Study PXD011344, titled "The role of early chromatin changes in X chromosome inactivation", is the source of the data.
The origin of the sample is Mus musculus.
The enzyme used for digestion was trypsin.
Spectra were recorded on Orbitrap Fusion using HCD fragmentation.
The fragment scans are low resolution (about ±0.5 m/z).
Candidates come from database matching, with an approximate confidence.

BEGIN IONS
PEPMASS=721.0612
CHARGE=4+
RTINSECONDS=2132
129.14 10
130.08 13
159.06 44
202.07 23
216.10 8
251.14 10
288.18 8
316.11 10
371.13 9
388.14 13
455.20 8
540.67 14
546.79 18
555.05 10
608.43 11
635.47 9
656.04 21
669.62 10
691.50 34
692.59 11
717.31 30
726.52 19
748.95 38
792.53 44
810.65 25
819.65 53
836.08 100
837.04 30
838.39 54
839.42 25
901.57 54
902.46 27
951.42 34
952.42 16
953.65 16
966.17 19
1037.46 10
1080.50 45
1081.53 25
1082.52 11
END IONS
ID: IHDLEDDLEMSSDASDASGEEGSRTSK (very strong, 99%)
Modifications: none | Molecular formula: C113H181N33O53S | Monoisotopic mass: 2880.2203 Da | Precursor error: -1.6 ppm | Matched intensity: 62% | Bonds covered: 13 of 26 | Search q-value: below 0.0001 | Species: Mus musculus | Observed mass: 2880.216 Da
Peak annotations: y6 at 635.47 | y10 at 1037.46 | y11²⁺ at 555.05 | y13²⁺ at 656.04 | y14²⁺ at 691.50 | y15²⁺ at 748.95 | y16²⁺ at 792.53 | y17²⁺ at 836.08 | y18²⁺ at 901.57 | y19²⁺ at 966.17 | b2 at 251.14 | b5 at 608.43 | b7 at 838.39 | b8 at 951.42 | b9 at 1080.50 | b9²⁺ at 540.67 | y1-H2O at 129.14 | y1-NH3 at 130.08 | y2-H2O at 216.10 | b7 iso1 at 839.42 | b8 iso1 at 952.42 | b9 iso1 at 1081.53